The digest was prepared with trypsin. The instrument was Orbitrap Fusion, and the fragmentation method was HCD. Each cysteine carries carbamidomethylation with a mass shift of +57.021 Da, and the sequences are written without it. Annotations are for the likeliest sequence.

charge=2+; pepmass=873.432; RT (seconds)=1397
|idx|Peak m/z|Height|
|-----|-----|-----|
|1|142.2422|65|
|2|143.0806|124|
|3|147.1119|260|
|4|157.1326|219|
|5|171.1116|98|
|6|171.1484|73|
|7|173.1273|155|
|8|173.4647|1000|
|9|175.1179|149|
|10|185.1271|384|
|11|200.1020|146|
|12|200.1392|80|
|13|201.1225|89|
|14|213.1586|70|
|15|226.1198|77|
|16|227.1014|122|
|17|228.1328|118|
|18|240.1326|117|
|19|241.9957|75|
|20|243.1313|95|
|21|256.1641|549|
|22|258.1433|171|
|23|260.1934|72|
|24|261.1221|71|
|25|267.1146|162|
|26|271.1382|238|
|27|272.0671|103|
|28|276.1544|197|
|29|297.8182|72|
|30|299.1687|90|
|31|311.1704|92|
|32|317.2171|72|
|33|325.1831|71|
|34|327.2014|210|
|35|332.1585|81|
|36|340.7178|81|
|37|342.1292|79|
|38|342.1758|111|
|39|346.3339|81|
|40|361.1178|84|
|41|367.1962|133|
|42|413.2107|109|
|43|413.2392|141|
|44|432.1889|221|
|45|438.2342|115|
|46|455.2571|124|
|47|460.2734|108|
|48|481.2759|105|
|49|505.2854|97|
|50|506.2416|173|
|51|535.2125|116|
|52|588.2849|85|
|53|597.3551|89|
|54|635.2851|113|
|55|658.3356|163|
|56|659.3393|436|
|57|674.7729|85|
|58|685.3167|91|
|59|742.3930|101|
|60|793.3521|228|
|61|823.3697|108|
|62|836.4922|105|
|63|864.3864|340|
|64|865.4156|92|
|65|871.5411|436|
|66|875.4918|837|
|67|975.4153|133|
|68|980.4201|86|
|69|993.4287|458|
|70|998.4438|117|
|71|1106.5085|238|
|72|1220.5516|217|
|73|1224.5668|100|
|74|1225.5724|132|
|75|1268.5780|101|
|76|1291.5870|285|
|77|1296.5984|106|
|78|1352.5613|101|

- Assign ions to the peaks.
  147.11 [y1]; 157.13 [a2]; 185.13 [b2]; 256.16 [b3]; 258.14 [y2-H2O]; 271.14 [int(AAQ)]; 276.15 [y2]; 299.17 [int(ANI)]; 327.20 [b4]; 342.18 [int(AAAQ)]; 438.23 [b5-NH3]; 455.26 [b5]; 506.24 [y4]; 635.29 [y5]; 793.35 [y7]; 864.39 [y8]; 975.42 [y9-H2O]; 993.43 [y9]; 1106.51 [y10]; 1220.55 [y11]; 1291.59 [y12]

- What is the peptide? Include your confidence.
  * LAAAQANIEAGTETEEK 99%

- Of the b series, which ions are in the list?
  b2, b3, b4 and b5.

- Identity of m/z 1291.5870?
  Ion y12 is the peak at m/z 1291.5870: the last 12 residues (ANIEAGTETEEK), charge 1+.

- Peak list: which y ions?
  y1, y2, y4, y5, y7, y8, y9, y10, y11 and y12.